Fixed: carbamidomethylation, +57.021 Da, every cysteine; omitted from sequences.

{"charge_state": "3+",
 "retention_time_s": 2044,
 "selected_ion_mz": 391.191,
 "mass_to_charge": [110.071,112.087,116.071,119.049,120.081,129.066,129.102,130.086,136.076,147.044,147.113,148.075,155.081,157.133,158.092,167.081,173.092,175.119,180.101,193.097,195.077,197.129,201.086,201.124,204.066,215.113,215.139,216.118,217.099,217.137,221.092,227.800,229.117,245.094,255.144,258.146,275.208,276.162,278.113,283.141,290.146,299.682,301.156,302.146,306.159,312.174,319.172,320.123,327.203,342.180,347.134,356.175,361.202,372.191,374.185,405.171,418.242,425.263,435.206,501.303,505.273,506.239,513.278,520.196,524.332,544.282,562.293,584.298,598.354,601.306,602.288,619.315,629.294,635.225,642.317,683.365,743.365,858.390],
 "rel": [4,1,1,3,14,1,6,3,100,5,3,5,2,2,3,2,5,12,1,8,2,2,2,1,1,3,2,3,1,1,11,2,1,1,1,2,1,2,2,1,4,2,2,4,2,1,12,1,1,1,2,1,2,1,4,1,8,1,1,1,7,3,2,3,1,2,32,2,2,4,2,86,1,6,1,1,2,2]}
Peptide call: AELDTEHTQK
Confidence in the match: 0.90
Chemical formula: C48H78N14O20
Theoretical neutral mass: 1170.5517 Da
Cleavages seen: 6 of 9
Organism: Mus musculus
Measured neutral mass: 1170.551 Da
Assigned peaks: 110.071: H immonium, 129.102: y1-H2O, 130.086: y1-NH3, 147.113: y1, 173.092: a2, 180.101: y3-NH3(2+), 201.086: b2, 258.146: y2-NH3, 372.191: y6(2+), 513.278: y4, 642.317: y5, 743.365: y6, 858.390: y7
Likely also present: YGGSVGSR (2+), giving 175.119: y1, 221.092: b2, 278.113: b3, 319.172: y3, 418.242: y4, 505.273: y5, 562.293: y6, 619.315: y7

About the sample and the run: organism=Mus musculus. Proteins were digested with trypsin. The peptide ions were fragmented by HCD; the mass spectrometer was Orbitrap Exploris 480.